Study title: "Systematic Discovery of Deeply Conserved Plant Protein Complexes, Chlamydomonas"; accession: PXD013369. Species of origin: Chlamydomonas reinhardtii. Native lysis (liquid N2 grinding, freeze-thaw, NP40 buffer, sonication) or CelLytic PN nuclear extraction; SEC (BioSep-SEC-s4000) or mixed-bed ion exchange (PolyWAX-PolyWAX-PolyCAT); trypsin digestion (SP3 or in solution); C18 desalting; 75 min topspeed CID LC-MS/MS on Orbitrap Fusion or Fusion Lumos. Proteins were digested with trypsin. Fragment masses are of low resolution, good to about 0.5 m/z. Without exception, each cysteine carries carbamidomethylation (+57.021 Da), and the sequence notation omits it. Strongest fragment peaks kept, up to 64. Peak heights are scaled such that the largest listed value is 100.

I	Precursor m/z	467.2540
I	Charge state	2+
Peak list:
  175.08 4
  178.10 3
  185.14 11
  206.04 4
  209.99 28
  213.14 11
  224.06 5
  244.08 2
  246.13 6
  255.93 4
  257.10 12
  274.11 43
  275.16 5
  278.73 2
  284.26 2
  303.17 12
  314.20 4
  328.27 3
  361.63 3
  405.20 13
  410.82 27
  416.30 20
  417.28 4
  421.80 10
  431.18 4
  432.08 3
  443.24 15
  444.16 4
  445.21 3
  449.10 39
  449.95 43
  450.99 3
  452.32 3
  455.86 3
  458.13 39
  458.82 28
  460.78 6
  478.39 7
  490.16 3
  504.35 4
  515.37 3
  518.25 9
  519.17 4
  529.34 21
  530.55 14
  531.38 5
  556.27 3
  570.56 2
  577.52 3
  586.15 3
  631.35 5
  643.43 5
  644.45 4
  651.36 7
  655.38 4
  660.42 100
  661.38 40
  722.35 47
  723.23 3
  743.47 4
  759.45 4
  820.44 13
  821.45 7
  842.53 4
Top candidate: ICMLIQR
Assignment confidence: 99%
Modified residues: only the fixed ones
Chemical formula: C39H72N12O10S2
Monoisotopic mass: 932.4936 Da
Precursor mass error: -0.1 ppm
Share of listed intensity explained: 51%
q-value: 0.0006
Observed mass: 932.493 Da
Order not shown by the fragments: none
Marked peaks: y1 at 175.08, a2 at 246.13, b2-17 at 257.10, b2 at 274.11, y2 at 303.17, b3 at 405.20, y6^2 at 410.82, y3 at 416.30, y3 M+1 at 417.28, precursor-18^2 at 458.13, b4 at 518.25, b4 M+1 at 519.17, y4 at 529.34, b5 at 631.35, y5-17 at 643.43, y5 at 660.42, y5 M+1 at 661.38, b6 at 759.45, y6 at 820.44, y6 M+1 at 821.45